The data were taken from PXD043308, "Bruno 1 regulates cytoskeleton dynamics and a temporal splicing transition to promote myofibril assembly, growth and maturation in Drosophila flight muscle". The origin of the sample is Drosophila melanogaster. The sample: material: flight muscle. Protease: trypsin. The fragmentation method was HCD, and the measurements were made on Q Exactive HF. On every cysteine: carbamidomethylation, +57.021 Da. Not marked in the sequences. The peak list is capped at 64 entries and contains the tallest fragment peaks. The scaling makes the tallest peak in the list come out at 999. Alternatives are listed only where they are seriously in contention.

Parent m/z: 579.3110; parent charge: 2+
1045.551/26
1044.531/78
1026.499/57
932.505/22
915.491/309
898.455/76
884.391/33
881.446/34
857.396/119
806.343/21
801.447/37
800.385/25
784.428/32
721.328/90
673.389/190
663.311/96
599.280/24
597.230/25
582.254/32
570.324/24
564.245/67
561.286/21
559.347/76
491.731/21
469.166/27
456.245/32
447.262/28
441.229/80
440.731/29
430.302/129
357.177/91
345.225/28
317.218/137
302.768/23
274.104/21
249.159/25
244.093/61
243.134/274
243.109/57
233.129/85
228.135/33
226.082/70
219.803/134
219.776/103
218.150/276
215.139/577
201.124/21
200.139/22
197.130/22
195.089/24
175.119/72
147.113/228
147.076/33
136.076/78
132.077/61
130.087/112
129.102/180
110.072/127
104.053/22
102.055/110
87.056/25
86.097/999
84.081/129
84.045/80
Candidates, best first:
1) LENQNELVAK - 0.99
Monoisotopic mass: 1156.6088 Da; Error: -1.2 ppm; Bond coverage: 9 of 9; From protein: Stretchin-Mlck, isoform U (Strn-Mlck, A0A0B4KG35); Position in protein: 2328-2337; Precursor neutral mass: 1156.607 Da; Order not shown by the fragments: none
Peaks accounted for: [(147.113, "y1"), (218.150, "y2"), (317.218, "y3"), (430.302, "y4"), (559.347, "y5"), (673.389, "y6"), (801.447, "y7"), (915.491, "y8"), (1044.531, "y9"), (243.134, "b2"), (357.177, "b3"), (599.280, "b5"), (129.102, "y1-H2O"), (130.087, "y1-NH3"), (200.139, "y2-H2O"), (201.124, "y2-NH3"), (784.428, "y7-NH3"), (898.455, "y8-NH3"), (582.254, "b5-NH3"), (215.139, "a2"), (226.082, "int(EN-H2O)"), (243.109, "int(NQ)"), (244.093, "int(EN)"), (456.245, "int(NELV)"), (84.045, "immonium E-H2O"), (84.081, "immonium K-NH3"), (86.097, "immonium L/I"), (87.056, "immonium N"), (102.055, "immonium E")]